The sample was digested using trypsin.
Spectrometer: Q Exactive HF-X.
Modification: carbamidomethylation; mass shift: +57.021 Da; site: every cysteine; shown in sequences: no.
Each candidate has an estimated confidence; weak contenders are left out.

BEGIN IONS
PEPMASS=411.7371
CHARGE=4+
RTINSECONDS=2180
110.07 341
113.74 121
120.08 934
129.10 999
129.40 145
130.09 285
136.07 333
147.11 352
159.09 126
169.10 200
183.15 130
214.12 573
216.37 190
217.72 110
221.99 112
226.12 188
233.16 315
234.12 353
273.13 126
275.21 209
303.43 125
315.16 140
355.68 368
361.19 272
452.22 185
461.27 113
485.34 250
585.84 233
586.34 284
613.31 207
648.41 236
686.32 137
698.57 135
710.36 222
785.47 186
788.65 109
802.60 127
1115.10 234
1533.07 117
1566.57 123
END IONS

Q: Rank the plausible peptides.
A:
* VNFLASNLHYPLKK | 0.99

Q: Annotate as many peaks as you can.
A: 110.07 is imm H, 120.08 is imm F, 129.10 is y1-H2O, 130.09 is y1-NH3, 136.07 is imm Y, 147.11 is y1, 214.12 is b2, 275.21 is y2, 315.16 is int. SNL, 361.19 is b3, 452.22 is int. SNLH, 485.34 is y4, 585.84 is y10++, 586.34 is y10++ M+1, 648.41 is y5, 785.47 is y6

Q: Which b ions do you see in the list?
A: b2 and b3.

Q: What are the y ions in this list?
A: y1, y2, y4, y5, y6 and y10.